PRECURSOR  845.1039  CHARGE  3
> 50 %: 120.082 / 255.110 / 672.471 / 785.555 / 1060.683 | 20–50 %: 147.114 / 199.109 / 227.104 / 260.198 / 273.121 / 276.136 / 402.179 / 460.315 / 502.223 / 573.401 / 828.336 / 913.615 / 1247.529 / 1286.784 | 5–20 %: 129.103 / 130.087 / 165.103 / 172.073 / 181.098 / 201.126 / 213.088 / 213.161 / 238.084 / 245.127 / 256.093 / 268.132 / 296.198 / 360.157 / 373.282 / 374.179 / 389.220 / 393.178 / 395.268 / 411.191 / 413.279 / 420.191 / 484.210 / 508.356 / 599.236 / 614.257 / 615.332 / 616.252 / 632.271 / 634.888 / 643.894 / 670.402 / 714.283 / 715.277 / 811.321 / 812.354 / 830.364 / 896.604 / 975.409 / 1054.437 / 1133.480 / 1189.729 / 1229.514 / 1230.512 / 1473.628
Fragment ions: y1 at 147.114; y2 at 260.198; y3 at 373.282; y4 at 460.315; y5 at 573.401; y6 at 672.471; y7 at 785.555; y8 at 913.615; y9 at 1060.683; y10 at 1189.729; y11 at 1286.784; y11(2+) at 643.894; b2 at 172.073; b3 at 273.121; b4 at 420.191; b6 at 632.271; b11 at 1133.480; b12 at 1247.529; b14 at 1473.628; y1-H2O at 129.103; y1-NH3 at 130.087; y11-H2O(2+) at 634.888; b3-H2O at 255.110; b3-NH3 at 256.093; b4-H2O at 402.179; b6-H2O at 614.257; b12-H2O at 1229.514; a3 at 245.127; int PT-H2O at 181.098; int PT at 199.109; int LS at 201.126; int PD at 213.088; int IV at 213.161; int PE at 227.104; int FQ at 276.136; int FPD at 360.157; int FQI at 389.220; int PDPT at 411.191; int IVLS at 413.279; immonium F at 120.082
Leading candidate: NGTFPDPTSTDNPEFQIVLSIIK - 0.99
Calculated monoisotopic mass: 2532.2748 Da | Error: +6.0 ppm | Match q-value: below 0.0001 | Source protein: Adenosylhomocysteinase 2 (SAHH2, Q9LK36) | Neutral mass: 2532.290 Da | Order not fixed by the main ion series: N1-G2, P5-D6, P7-D11

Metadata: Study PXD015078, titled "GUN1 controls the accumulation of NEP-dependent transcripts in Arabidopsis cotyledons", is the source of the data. The biological material was derived from Arabidopsis thaliana. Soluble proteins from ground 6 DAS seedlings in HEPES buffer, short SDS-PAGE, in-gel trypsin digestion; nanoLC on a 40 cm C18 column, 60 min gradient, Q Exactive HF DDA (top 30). Experimental condition: strain: Col-0; genotype: wild type; material: seedlings (cotyledons); treatment: lincomycin; time: 6 days after sowing; extract: soluble protein fraction. Peptides were generated by digestion with trypsin.